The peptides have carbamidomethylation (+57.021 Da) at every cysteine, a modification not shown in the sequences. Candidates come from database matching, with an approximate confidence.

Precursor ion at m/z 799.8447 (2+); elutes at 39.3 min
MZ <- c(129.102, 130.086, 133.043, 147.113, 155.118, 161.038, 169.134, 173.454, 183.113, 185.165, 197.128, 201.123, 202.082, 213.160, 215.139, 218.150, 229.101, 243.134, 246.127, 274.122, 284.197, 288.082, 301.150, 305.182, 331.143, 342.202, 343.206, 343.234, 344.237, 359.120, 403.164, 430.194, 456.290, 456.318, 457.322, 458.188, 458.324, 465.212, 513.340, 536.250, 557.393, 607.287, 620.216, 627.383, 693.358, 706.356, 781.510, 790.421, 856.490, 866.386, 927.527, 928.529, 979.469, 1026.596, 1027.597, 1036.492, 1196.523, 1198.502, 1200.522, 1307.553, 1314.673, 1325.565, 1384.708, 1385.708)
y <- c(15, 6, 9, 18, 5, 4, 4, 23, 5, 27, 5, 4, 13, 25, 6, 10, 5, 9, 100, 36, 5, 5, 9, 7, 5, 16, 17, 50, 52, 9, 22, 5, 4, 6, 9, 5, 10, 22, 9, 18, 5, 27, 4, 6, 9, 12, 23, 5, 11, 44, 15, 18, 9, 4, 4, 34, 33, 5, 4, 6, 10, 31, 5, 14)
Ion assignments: y(1)-H2O 129.102; y(1)-NH3 130.086; a(1) 133.043; y(1) 147.113; int(IE-CO) 215.139; int(IE) 243.134; a(2) 246.127; b(2) 274.122; y(3) 305.182; int(CGI) 331.143; b(3) 403.164; y(4) 465.212; y(5) 536.250; y(6) 607.287; b(5) 620.216; y(7) 706.356; y(8) 866.386; y(9) 979.469; y(10) 1036.492; y(11) 1196.523; y(12)-H2O 1307.553; y(12) 1325.565
Proposed peptides: {"CIECGICVAACGTK": "high, 99%"}
Modified residues: only the fixed ones
Formula: C62H107N19O22S4
Share of listed intensity explained: 50%
Cleavages seen: 11 of 13
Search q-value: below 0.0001
Species: Sulfurospirillum multivorans

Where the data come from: The study's record names Sulfurospirillum multivorans and Sulfurospirillum cavolei NBRC 109482. Conditions of this sample: material: cells; extract: crude extract, short SDS gel cleanup. Cleaved with trypsin. Instrument used: Orbitrap Fusion. Fragmentation used: HCD.